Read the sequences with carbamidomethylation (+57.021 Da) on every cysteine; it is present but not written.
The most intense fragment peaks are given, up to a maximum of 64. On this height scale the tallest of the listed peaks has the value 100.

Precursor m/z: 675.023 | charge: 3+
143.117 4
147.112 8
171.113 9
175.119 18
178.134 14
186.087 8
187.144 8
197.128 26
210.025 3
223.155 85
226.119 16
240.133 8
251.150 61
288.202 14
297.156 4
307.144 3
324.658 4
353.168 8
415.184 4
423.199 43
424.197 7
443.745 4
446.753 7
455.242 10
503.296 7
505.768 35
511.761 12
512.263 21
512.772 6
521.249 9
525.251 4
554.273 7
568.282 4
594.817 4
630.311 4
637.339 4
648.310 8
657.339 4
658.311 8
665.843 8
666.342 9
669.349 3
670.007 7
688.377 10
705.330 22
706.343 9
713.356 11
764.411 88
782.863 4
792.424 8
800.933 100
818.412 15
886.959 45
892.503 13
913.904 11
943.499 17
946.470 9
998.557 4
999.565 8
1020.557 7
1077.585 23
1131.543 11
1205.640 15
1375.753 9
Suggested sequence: HIGDPQGLQGQKPITFMR
Match confidence: near certain
Matched intensity: 69%
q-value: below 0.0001
Protein: alanine transaminase (NEMVEDRAFT_v1g235651, A7SLG7)
Species: Nematostella vectensis
Assigned peaks: IG-CO internal at 143.117; IG internal at 171.113; y1 at 175.119; QG internal at 186.087; a2 at 223.155; PQ internal at 226.119; b2 at 251.150; b6²⁺ at 324.658; b7²⁺ at 353.168; b4 at 423.199; y7²⁺ at 446.753; y4 at 554.273; y10-NH3²⁺ at 594.817; b6 at 648.310; precursor-NH3³⁺ at 669.349; y12²⁺ at 688.377; b7 at 705.330; y6 at 764.411; y14-NH3²⁺ at 792.424; y14²⁺ at 800.933; b8 at 818.412; y16²⁺ at 886.959; y7 at 892.503; y17²⁺ at 943.499; b9 at 946.470; y8 at 1020.557; y9 at 1077.585; b11 at 1131.543; y10 at 1205.640; y12 at 1375.753

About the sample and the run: The analysed material came from Nematostella vectensis. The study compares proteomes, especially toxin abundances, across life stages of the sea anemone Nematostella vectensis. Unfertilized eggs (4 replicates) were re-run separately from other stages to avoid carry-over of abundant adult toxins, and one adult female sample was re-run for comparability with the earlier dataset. The protease here was trypsin. Spectra were acquired by HCD fragmentation; the instrument was Q Exactive.